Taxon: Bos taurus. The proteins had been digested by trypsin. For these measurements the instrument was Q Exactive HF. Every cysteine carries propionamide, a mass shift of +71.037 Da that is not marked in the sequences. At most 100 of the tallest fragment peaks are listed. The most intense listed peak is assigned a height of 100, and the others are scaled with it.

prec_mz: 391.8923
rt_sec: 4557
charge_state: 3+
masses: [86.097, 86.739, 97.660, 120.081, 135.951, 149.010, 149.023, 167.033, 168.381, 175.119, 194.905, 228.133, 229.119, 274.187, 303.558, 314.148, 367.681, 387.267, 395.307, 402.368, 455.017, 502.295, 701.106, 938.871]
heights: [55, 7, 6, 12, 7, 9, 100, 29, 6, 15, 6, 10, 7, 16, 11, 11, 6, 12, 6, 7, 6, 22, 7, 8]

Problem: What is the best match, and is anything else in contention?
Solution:
1) LNPSFLDLVR - 0.99

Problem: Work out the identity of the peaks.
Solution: L/I immonium (86.097) | y4+ (502.295) | y2+ (274.187) | y1+ (175.119) | y3+ (387.267) | F immonium (120.081) | b2+ (228.133)

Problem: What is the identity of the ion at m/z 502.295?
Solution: The ion y4+ accounts for m/z 502.295: the last 4 residues (DLVR), charge 1+.